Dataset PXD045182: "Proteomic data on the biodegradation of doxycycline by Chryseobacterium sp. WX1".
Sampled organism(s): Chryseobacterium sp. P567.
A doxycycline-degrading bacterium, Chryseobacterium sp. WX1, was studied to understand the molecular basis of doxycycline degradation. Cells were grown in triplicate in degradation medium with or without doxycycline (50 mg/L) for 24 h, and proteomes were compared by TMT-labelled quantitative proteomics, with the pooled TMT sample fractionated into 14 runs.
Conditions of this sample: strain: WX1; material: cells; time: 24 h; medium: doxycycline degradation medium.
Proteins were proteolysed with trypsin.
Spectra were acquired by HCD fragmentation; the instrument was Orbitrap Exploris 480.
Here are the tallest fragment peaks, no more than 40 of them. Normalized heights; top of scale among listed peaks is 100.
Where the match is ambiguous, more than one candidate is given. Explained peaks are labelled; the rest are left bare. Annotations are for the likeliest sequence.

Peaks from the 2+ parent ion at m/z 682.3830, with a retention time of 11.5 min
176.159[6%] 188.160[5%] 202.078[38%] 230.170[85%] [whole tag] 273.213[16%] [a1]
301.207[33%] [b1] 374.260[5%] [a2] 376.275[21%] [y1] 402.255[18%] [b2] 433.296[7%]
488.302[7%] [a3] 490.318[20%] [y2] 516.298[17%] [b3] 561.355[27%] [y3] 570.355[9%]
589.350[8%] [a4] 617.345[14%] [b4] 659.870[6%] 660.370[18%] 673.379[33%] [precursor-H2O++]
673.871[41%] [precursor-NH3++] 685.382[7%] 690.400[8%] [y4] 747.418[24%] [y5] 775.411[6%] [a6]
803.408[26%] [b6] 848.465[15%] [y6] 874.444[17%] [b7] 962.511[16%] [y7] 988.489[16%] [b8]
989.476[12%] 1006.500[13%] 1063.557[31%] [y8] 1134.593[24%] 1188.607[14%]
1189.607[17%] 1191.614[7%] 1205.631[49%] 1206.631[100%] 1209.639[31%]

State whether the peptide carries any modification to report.
Yes. To be listed: a TMT 6/10/11-plex tag on the N-terminus and a TMT 6/10/11-plex tag on K9.

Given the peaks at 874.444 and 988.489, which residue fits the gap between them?
Peak-to-peak difference 114.045; matches asparagine (N), residue mass 114.043.

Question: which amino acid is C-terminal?
Lysine, i.e. K.

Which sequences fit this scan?
#1 [TMT6plex]-ATNTGEANK[TMT6plex] - high

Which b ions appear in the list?
b1, b2, b3, b4, b6, b7 and b8.

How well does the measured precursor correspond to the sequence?
Calculated m/z: 682.3827; error: +0.4 ppm.